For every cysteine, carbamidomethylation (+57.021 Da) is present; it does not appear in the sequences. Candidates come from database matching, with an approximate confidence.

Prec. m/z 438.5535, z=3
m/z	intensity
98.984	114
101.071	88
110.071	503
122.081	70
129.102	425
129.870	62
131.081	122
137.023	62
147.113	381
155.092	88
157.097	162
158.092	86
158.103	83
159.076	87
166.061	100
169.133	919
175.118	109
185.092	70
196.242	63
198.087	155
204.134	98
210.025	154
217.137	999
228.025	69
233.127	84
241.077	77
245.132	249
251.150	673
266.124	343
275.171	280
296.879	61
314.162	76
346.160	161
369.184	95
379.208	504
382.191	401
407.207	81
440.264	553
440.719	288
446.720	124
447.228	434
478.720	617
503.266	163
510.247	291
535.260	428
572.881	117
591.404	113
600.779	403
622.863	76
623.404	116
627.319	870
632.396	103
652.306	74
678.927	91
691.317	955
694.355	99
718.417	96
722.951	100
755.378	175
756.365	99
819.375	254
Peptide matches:
1) IMIHQPM[Oxidation]GGTGR, 99%
Modified residues: oxidation on M7
Chemical formula: C54H92N18O16S2
Calculated mass: 1312.6380 Da
Bond coverage: 7 of 11
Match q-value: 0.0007
Protein's organism: Synechocystis sp.
Order not fixed by the main ion series: P6-M7, G8-G11
Fragment matches: 217.137 -> a2; 691.317 -> y7; 627.319 -> y7-CH4SO; 478.720 -> y9²⁺; 379.208 -> int(IHQ); 110.071 -> imm H; 447.228 -> y5; 535.260 -> y10²⁺; 600.779 -> y11²⁺; 382.191 -> int(MIH); 510.247 -> int(MIHQ); 819.375 -> y8; 245.132 -> b2; 755.378 -> y8-CH4SO; 503.266 -> y10-CH4SO²⁺; 346.160 -> y7²⁺; 446.720 -> y9-CH4SO²⁺; 175.118 -> y1; 101.071 -> imm Q; 158.092 -> y1-NH3; 314.162 -> y7-CH4SO²⁺

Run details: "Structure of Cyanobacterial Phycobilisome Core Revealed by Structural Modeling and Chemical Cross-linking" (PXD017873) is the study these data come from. The sample was obtained from Synechocystis sp. PCC 6803 substr. GT-S. Conditions of this sample: treatment: BS3 chemical cross-linking. Protease: trypsin. What were the spectra measured on? Q Exactive HF.